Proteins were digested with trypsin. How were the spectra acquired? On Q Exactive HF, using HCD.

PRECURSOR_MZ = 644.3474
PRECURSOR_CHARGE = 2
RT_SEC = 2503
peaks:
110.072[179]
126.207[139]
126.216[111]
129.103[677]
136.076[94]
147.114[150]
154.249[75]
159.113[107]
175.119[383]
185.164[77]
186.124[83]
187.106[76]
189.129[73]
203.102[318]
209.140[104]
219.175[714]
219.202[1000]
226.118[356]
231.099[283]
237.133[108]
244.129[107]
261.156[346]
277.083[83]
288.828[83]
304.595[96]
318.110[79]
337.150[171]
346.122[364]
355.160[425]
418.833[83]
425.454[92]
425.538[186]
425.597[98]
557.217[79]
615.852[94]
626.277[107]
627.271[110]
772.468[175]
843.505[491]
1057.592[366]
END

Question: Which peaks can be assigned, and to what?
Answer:
175.119 y1 +R
772.468 y6
843.505 y7 +A
1057.592 y9 +DV
231.099 b2 +TE
346.122 b3 +D
627.271 b6-H2O
203.102 a2

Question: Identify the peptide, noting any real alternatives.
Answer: TEDVAEQVIKR (98%)

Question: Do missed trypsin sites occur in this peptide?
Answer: 1, located after K10.

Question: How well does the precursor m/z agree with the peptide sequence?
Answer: That is an error of -2.2 ppm, since the calculated m/z is 644.3488.